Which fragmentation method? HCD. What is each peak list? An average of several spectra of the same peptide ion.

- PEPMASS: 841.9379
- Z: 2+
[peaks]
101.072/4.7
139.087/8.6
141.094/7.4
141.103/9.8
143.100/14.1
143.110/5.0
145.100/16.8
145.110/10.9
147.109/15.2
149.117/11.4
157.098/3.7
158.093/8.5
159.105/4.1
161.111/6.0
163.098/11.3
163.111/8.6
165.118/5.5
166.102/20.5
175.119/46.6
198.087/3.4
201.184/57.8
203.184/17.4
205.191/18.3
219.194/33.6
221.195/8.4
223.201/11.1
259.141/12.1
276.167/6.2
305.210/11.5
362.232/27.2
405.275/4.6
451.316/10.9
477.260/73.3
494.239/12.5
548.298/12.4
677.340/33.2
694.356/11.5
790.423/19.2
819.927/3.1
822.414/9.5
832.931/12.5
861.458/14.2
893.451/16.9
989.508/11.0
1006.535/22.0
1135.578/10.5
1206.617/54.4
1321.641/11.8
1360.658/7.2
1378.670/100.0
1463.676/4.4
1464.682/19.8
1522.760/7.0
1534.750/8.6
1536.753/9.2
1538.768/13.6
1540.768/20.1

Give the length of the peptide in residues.
The peptide is 13 residues long.

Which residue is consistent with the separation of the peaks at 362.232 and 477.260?
For a gap of 115.028, the match is aspartate (D), with residue mass 115.027.

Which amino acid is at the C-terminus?
R, arginine.

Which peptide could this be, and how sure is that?
1. [+304.2054]-GDAELAQSISMTR 99%

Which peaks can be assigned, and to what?
* 101.072 = imm. Q
* 158.093 = y1-17
* 175.119 = y1
* 259.141 = y2-17
* 276.167 = y2
* 305.210 = whole tag
* 362.232 = b1
* 477.260 = b2
* 494.239 = y4
* 548.298 = b3
* 677.340 = b4
* 694.356 = y6
* 790.423 = b5
* 822.414 = y7
* 832.931 = prec-18(2+)
* 861.458 = b6
* 893.451 = y8
* 1006.535 = y9
* 1135.578 = y10
* 1206.617 = y11
* 1321.641 = y12

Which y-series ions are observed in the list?
y1, y2, y4, y6, y7, y8, y9, y10, y11 and y12.

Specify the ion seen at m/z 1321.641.
You are looking at y12 at m/z 1321.641, which corresponds to the last 12 residues (DAELAQSISMTR), charge 1+.

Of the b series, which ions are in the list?
b1, b2, b3, b4, b5 and b6.

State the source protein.
Biotin carboxylase (accC, P24182), residues 174 to 186.